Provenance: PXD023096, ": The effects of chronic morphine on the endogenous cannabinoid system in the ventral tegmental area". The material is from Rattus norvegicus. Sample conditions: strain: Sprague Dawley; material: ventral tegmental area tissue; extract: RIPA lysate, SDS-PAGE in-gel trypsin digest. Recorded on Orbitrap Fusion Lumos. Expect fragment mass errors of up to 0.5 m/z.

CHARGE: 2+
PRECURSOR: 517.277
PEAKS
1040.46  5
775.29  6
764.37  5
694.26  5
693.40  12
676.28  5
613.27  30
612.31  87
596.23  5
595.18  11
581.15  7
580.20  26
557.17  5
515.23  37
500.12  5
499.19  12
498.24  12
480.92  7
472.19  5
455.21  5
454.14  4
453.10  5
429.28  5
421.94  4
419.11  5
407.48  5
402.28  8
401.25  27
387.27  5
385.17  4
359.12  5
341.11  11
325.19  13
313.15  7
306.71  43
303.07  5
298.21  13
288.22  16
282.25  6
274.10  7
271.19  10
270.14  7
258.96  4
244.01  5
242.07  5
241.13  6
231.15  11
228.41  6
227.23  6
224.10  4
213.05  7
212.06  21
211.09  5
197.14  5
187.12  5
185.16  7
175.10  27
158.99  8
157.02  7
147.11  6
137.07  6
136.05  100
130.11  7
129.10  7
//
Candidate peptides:
1. [Gln->pyro-Glu]-QFYPNLIR - 99%
Formula: C50H72N12O12 | Explained intensity: 56% | Bonds covered: 6 of 7 | Protein: Methanethiol oxidase (Selenbp1, Q8VIF7) | Residues: 412-419 | Observed mass: 1032.539 Da | Order not shown by the fragments: Q1-F2
Peak assignments: imm(Y) 136.05, y5 612.31, y5²⁺ 306.71, y4 515.23, y5+i 613.27, y3 401.25, y1 175.10, y2 288.22, y4-NH3 498.24, a2 231.15, y2-NH3 271.19, y3+i 402.28, y2-H2O 270.14, y1-H2O 157.02, b2-H2O 241.13, b2 258.96